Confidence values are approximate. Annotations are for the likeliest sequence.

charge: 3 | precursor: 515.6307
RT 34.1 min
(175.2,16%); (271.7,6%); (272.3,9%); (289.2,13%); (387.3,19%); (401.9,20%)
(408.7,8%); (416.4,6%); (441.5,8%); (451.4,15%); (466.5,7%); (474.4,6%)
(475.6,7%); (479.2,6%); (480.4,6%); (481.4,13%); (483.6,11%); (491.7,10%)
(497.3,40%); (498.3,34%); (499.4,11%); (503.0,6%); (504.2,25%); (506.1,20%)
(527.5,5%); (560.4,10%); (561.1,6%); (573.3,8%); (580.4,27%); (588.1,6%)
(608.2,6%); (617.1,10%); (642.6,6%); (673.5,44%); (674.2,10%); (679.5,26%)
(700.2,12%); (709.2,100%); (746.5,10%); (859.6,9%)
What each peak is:
- 175.2: y1
- 451.4: y3
- 580.4: y4
- 679.5: y5
- 560.4: y9^2+
- 617.1: y10^2+
- 673.5: y11^2+
- 709.2: y12^2+
- 527.5: b5
- 483.6: b9^2+
- 608.2: y10-H2O^2+
- 700.2: y12-H2O^2+
- 474.4: b9-H2O^2+
Sequences that fit:
1. KAILTPNKVEFER, high
PTMs: none; Chemical formula: C70H117N19O20; Calculated mass: 1543.8722 Da; Bonds covered: 9 of 12; Protein: ATP-dependent (S)-NAD(P)H-hydrate dehydratase (A0A8W8LG65); Protein's organism: Magallana gigas; Stretches of unproven order: P6-K8, F11-E12

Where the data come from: This sample is of Magallana gigas origin. Experimental condition: material: gill mitochondria. Enzymatic digestion was performed using trypsin. Peptide fragmentation: CID. Fragment tolerance: 0.5 m/z.